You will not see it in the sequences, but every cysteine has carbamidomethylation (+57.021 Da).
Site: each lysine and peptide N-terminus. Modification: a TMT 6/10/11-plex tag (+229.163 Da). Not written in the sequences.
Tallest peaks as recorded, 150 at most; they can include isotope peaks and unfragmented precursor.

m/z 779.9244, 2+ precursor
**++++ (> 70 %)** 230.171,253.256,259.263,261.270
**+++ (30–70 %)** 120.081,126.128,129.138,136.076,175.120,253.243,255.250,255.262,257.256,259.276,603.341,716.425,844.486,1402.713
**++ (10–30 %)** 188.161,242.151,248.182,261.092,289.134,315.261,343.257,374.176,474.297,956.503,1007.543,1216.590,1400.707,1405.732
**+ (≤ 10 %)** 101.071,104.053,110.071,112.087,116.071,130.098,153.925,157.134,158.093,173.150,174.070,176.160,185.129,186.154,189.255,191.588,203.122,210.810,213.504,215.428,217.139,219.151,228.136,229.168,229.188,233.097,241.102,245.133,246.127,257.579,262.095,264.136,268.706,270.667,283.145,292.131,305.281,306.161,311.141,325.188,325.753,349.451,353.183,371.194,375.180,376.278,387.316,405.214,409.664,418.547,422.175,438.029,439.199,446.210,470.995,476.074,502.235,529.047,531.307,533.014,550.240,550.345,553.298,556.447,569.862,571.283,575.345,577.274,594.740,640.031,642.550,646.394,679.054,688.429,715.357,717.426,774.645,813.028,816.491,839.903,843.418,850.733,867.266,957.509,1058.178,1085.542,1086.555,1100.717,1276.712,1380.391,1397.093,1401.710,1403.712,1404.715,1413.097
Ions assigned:
175.120: y1
306.161: y2
715.357: y5
843.418: y6
956.503: y7
1085.542: y8
1216.590: y9
343.257: b1
474.297: b2
603.341: b3
716.425: b4
844.486: b5
1007.543: b6
158.093: y1-NH3
289.134: y2-NH3
315.261: a1
575.345: a3
688.429: a4
816.491: a5
353.183: internal-EIQ-H2O
371.194: internal-EIQ
374.176: internal-MEI
405.214: internal-IQY
439.199: internal-QYF
502.235: internal-MEIQ
101.071: imm Q
104.053: imm M
112.087: imm R-NH3
120.081: imm F
136.076: imm Y
230.171: cleaved tag
126.128: tag reporter
129.138: tag reporter
375.180: internal-MEI+i
717.426: b4+i
957.509: y7+i
1086.555: y8+i
Suggested sequence: LMEIQYFVMR (prob. 99%)
PTMs: only the fixed ones | Calculated mass: 1557.8250 Da | Precursor mass error: +5.9 ppm | Explained intensity: 41% | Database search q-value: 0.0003 | From protein: Golgi apparatus protein 1 (MGAL_10B091160, A0A8B6HJY5) | Species: Mytilus galloprovincialis | Order not fixed by the main ion series: F7-V8

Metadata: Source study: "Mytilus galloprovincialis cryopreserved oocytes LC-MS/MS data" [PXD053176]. The biological material was derived from Mytilus galloprovincialis. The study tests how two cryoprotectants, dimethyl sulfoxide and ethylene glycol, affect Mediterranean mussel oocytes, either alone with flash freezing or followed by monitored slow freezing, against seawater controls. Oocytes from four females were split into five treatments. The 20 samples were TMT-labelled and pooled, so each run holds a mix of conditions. Recorded for this sample: material: oocytes; multiplexed conditions: seawater control, DMSO 1.5 M, ethylene glycol 1.5 M, each cryoprotectant with flash freezing or monitored slow freezing; fraction: 8. For digestion, trypsin was used. Recorded on LTQ Orbitrap Elite.